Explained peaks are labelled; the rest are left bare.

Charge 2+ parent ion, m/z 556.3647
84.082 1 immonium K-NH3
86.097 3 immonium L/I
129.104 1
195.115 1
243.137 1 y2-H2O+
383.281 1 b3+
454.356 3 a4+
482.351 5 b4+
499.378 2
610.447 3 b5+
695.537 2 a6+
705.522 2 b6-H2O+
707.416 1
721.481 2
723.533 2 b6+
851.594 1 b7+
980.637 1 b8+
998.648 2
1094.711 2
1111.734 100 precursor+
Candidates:
1) RLLVKLQEL, probability 0.90
PTMs: none
Molecular formula: C51H94N14O13
Theoretical neutral mass: 1110.7125 Da
Error: +2.1 ppm
Explained intensity: 91%
Cleavages seen: 6 of 8
Source protein: Signal transducer and activator of transcription 1-alpha/beta (STAT1, P42224)
Organism: Homo sapiens
Observed mass: 1110.715 Da

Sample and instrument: In terms of species, the sample is from Homo sapiens. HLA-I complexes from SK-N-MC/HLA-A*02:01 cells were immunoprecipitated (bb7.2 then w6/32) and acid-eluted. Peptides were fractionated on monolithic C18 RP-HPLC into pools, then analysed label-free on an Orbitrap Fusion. Sample conditions: run type: fraction series; strain: SK-N-MC expressing HLA-A*02:01; material: cells; health: Ewing sarcoma; treatment: untreated; extract: HLA class I peptides (bb7.2 immunoprecipitation); fraction: 6. No protease step here; the peptides were measured undigested. Run on Orbitrap Fusion.